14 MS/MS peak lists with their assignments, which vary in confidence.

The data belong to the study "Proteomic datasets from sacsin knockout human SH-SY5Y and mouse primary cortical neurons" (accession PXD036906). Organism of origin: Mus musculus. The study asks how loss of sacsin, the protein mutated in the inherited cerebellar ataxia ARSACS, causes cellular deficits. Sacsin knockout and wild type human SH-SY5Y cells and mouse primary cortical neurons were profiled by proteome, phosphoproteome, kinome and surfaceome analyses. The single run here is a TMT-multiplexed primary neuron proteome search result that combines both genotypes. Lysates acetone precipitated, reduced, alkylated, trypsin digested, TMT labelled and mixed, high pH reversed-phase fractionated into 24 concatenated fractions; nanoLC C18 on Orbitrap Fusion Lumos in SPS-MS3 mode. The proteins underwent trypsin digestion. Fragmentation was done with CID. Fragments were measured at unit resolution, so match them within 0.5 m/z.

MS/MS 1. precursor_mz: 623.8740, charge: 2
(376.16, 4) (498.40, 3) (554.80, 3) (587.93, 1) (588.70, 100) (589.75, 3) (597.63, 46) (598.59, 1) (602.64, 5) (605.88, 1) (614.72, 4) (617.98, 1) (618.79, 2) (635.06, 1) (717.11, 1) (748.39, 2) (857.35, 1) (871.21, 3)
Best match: no confident match

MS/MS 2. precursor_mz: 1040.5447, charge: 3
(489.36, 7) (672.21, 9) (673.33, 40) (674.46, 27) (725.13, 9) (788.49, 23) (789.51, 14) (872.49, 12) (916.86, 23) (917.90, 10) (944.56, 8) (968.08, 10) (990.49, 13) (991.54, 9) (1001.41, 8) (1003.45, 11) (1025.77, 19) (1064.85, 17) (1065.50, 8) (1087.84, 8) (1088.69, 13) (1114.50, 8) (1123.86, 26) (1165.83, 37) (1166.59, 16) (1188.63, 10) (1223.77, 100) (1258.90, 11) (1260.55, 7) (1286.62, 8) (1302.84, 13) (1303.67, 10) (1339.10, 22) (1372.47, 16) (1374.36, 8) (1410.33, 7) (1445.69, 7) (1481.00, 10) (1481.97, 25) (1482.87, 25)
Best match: no reliable match

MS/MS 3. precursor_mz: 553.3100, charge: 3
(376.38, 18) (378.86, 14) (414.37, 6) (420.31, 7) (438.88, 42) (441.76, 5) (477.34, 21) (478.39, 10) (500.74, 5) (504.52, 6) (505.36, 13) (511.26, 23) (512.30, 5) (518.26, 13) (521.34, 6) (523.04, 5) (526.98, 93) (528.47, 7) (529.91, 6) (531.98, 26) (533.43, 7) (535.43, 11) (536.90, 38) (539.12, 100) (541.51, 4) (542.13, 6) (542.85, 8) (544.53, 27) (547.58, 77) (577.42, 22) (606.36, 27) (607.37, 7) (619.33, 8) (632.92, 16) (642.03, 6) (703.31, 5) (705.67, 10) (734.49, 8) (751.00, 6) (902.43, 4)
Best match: [+229.1629]-ADPSPNAAVTEK[+229.1629]
Assignment confidence: 90%
Peak identities:
y1+: 376.38
b7++: 441.76
b8++: 477.34
y2+: 505.36
b9++: 526.98
y8++: 529.91
prec-H2O+++: 547.58
b10++: 577.42
y3+: 606.36
y3+ iso1: 607.37
b11-H2O++: 632.92
b11++: 642.03
y4+: 705.67

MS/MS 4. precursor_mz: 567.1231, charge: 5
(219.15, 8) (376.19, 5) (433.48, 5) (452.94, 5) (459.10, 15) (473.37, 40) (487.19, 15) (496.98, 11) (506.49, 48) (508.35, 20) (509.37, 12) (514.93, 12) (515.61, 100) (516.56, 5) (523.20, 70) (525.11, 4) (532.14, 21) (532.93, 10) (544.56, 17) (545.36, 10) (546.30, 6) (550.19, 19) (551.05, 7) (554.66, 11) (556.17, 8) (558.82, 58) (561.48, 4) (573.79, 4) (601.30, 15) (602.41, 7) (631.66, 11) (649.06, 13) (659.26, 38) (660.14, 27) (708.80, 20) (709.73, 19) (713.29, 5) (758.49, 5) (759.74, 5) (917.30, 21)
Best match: none found

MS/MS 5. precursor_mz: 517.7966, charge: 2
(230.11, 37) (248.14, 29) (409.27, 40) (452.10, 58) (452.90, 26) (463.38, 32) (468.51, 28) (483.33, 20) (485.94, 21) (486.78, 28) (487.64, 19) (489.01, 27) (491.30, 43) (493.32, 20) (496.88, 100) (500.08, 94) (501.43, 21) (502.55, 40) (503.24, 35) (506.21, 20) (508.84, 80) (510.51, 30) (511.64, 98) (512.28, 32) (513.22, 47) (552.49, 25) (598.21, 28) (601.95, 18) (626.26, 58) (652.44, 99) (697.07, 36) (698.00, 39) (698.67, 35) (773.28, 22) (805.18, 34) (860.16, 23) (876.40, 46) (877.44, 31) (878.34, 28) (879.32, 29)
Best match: not identified

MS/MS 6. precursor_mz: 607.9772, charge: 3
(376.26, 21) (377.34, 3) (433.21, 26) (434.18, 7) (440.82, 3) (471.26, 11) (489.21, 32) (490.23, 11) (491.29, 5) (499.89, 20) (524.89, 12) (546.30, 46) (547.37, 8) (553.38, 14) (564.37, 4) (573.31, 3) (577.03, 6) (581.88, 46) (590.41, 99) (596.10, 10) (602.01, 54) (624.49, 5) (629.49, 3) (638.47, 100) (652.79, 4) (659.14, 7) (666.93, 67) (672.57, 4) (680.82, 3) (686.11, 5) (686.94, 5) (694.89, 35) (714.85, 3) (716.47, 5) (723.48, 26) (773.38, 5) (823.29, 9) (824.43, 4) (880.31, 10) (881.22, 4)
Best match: [+229.1629]-RVS[+79.9663]VLGGAPGQNSDR
Assignment confidence: 55%
Other candidates: something unlisted (45%)
Peak identities:
b4++: 376.26
b5++: 433.21
b7-H3PO4++: 440.82
b9-H3PO4++: 524.89
b10-H3PO4++: 553.38
prec-H2O+++: 602.01
a3+: 624.49
b12++: 723.48
y7+: 773.38

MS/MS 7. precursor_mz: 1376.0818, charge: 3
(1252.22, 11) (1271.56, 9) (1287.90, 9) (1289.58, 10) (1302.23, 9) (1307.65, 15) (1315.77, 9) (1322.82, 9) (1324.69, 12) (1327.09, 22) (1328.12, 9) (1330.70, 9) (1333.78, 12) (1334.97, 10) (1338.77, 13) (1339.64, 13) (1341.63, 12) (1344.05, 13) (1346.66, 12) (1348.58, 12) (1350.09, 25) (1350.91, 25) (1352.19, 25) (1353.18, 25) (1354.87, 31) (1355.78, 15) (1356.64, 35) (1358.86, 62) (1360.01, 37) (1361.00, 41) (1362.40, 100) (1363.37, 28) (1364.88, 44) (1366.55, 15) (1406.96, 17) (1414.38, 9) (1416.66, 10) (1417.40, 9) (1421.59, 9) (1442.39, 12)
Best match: no reliable match

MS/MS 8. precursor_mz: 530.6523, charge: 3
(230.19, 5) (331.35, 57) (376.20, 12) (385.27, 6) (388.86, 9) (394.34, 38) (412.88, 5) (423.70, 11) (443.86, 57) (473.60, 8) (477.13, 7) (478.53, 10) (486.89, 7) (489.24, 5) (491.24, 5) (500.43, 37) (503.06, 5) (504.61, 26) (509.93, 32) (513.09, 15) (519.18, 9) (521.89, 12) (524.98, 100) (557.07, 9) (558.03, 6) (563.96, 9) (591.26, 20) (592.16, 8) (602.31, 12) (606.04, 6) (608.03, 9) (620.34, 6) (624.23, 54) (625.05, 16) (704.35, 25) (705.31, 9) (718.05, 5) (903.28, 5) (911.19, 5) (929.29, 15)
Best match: [+229.1629]-YGISHVINTK[+229.1629]
Assignment confidence: 55%
Other candidates: something unlisted (45%)
Peak identities:
y1+: 376.20
b5-H2O++: 385.27
b5++: 394.34
b6++: 443.86
y2+: 477.13
b7-H2O++: 491.24
b7++: 500.43
prec-H2O+++: 524.98
b8++: 557.07
y3+: 591.26
y3+ iso1: 592.16
b9++: 608.03
y4+: 704.35
y4+ iso1: 705.31

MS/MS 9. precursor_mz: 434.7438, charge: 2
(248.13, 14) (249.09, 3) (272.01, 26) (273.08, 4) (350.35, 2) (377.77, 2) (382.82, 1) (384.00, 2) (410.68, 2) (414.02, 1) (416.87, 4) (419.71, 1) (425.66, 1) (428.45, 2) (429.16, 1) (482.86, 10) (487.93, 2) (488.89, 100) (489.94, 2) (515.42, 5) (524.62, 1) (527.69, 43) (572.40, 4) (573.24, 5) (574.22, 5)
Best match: unknown

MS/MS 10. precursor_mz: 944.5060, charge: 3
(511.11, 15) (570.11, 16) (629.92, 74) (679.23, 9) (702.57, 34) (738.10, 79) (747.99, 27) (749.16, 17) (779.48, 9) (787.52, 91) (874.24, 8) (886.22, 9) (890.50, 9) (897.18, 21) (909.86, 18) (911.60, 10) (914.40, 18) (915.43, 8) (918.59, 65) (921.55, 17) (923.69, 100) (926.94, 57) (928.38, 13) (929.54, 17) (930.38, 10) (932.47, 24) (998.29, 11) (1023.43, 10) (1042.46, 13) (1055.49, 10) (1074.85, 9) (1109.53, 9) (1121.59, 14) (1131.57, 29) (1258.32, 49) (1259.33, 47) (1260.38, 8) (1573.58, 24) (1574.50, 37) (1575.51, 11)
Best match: [+229.1629]-YNLINDTLNIAVPNGEIPDC[+57.0215]K[+229.1629]
Assignment confidence: 60%
Other candidates: something unlisted (40%)
Peak identities:
y9++: 629.92
y10++: 679.23
b10++: 702.57
b11++: 738.10
y4+: 747.99
y4+ iso1: 749.16
b12++: 787.52
b15++: 921.55
b17++: 1042.46
y9+: 1258.32
y9+ iso1: 1259.33
b12+: 1573.58

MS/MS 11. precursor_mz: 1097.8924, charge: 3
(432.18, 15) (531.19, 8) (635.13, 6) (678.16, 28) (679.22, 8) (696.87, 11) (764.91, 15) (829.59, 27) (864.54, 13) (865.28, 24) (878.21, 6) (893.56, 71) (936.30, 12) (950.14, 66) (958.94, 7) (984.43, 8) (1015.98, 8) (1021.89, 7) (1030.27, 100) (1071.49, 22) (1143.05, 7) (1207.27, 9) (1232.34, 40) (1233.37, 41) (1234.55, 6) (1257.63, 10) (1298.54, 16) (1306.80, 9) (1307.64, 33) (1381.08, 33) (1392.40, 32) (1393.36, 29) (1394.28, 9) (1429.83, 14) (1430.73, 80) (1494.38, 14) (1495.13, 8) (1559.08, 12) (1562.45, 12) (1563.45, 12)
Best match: no confident match

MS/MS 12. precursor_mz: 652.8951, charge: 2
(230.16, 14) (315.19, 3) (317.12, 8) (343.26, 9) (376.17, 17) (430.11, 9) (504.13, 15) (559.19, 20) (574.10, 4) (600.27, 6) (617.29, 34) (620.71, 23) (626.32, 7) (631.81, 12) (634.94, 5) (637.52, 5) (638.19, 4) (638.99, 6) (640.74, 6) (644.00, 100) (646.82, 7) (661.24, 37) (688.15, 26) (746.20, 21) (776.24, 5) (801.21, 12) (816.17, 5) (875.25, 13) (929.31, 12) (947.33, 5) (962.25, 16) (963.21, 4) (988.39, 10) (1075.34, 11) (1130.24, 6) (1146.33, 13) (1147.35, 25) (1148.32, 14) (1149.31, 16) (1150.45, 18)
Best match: [+229.1629]-ISEEQIK[+229.1629]
Assignment confidence: 80%
Other candidates: something unlisted (20%)
Peak identities:
a1+: 315.19
b1+: 343.26
y1+: 376.17
b2+: 430.11
b3+: 559.19
y3-NH3+: 600.27
y3+: 617.29
prec-H2O++: 644.00
b4+: 688.15
y4+: 746.20
b5+: 816.17
y5+: 875.25
b6+: 929.31
y6+: 962.25
y6+ iso1: 963.21

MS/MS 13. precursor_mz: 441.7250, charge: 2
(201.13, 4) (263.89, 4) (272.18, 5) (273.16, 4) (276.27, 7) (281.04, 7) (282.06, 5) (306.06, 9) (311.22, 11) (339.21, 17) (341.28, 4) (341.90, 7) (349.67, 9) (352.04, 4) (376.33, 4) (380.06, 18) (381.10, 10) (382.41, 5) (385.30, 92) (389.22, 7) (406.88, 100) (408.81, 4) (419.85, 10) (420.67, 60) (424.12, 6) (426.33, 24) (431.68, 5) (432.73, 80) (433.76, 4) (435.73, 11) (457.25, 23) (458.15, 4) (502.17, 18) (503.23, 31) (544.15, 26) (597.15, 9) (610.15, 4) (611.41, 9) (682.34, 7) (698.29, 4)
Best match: [+42.0106]-AAPGNSAPR
Assignment confidence: 35%
Other candidates: something unlisted (65%)
Peak identities:
y2+: 272.18
a4+: 311.22
b4+: 339.21
y7++: 349.67
y8++: 385.30
prec-H2O++: 432.73
y5+: 544.15
b7+: 611.41
y7+: 698.29

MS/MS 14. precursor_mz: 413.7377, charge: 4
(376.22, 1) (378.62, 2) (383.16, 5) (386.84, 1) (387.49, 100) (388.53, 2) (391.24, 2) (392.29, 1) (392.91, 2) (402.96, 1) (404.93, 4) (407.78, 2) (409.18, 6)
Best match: [+229.1629]-VSGT[+79.9663]PGALAGRK[+229.1629]
Assignment confidence: 30%
Other candidates: [+229.1629]-VS[+79.9663]GTPGALAGRK[+229.1629] (10%); something unlisted (60%)
The doubt is over which residue is modified.
Peak identities, assuming the first:
y5++: 387.49
b7-H3PO4++: 391.24
b6++: 404.93